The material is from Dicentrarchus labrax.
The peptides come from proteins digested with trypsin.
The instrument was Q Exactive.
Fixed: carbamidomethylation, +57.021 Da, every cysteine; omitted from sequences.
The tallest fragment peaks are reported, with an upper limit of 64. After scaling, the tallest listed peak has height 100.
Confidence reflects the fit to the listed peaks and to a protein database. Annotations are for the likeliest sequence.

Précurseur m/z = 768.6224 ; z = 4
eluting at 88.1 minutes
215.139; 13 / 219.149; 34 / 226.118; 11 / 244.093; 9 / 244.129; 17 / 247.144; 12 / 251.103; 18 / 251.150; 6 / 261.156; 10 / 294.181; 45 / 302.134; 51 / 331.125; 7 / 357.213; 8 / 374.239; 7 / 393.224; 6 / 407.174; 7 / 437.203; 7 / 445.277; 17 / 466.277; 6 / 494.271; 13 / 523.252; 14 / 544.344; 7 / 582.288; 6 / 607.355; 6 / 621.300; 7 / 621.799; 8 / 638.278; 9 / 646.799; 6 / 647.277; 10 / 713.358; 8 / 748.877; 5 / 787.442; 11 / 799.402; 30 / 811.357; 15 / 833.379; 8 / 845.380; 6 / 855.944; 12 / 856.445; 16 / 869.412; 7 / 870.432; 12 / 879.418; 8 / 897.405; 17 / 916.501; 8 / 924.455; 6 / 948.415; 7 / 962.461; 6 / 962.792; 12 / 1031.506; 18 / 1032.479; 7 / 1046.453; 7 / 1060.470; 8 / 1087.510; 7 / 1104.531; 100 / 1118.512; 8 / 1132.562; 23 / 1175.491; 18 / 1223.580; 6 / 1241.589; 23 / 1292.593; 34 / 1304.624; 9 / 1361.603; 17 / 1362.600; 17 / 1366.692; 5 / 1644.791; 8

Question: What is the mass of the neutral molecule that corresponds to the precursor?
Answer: 3070.460 Da, which is the difference m/z − 1.00728 multiplied by 4.

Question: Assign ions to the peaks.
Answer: 215.139 (internal-IT); 226.118 (internal-PQ); 244.093 (internal-NE); 244.129 (internal-TAA); 251.150 (internal-IH); 294.181 (y2); 302.134 (b3); 331.125 (internal-SNE); 357.213 (internal-ITAA); 393.224 (internal-AAIH); 523.252 (y4); 582.288 (internal-PQLQD); 621.300 (y10++); 621.799 (y10++ isotope); 638.278 (y5); 713.358 (y12++); 748.877 (y13++); 799.402 (y14++); 833.379 (b7); 855.944 (y15++); 856.445 (y15++ isotope); 879.418 (y7); 962.461 (y25+++); 962.792 (y25+++ isotope); 1087.510 (y9-NH3); 1104.531 (y9); 1118.512 (b10); 1223.580 (y10-H2O); 1241.589 (y10); 1361.603 (b12); 1362.600 (b12 isotope)

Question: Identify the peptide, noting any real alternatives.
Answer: SVDYPRDPTSNEITAAIHPQLQDNDFK [0.99]

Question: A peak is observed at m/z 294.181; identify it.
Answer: The peak at m/z 294.181 comes from y2, that is, the last 2 residues (FK), charge 1+.